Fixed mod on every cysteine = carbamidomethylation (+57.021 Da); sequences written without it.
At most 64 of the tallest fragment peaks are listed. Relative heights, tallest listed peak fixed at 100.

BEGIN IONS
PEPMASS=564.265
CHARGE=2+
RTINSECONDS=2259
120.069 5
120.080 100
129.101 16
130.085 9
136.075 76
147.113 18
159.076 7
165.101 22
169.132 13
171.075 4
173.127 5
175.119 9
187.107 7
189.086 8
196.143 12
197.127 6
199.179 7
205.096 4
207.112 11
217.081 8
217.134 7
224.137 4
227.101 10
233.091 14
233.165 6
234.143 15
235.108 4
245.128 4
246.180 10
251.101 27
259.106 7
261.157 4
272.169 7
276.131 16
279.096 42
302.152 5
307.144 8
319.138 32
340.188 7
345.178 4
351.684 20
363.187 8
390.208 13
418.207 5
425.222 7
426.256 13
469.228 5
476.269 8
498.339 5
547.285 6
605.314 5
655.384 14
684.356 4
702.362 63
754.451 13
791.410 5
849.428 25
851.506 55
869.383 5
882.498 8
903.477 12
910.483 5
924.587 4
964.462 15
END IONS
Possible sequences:
#1 YDFPEIESK | 99%
Modifications: none | Formula: C52H74N10O18 | Calculated monoisotopic mass: 1126.5183 Da | Intensity explained: 56% | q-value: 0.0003 | Protein match: SWIM-type domain-containing protein (ebax-1, Q21875) | Organism: Caenorhabditis elegans | Stretches of unproven order: none
Fragment annotation: Imm-F = 120.080; y1-H2O = 129.101; y1-NH3 = 130.085; Imm-Y = 136.075; y1 = 147.113; int ES-CO = 189.086; int ES = 217.081; int FP-CO = 217.134; int PE = 227.101; y2 = 234.143; int FP = 245.128; a2 = 251.101; b2 = 279.096; y3-H2O = 345.178; y6++ = 351.684; y3 = 363.187; y7++ = 425.222; int PEIE = 469.228; y4 = 476.269; y5 = 605.314; y6-H2O = 684.356; y6 = 702.362; y7 = 849.428; y8 = 964.462

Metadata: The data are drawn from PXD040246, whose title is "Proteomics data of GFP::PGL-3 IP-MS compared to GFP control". This sample is of Caenorhabditis elegans origin. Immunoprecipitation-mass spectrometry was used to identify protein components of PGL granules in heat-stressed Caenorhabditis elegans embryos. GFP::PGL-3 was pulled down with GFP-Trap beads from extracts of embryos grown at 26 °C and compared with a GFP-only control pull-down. Embryo extracts incubated with GFP-Trap beads, washed, boiled in SDS buffer, SDS-PAGE and in-gel digestion; nanoLC (C18, 73-min gradient) on Orbitrap Exploris 480 with FAIMS Pro (CV -45/-65), DDA, label-free quantification. Conditions of this sample: material: embryos; treatment: heat stress (26 °C); extract: GFP-Trap immunoprecipitation. Protease for the digest: trypsin. For these measurements the instrument was Orbitrap Exploris 480 and fragmentation was done by HCD.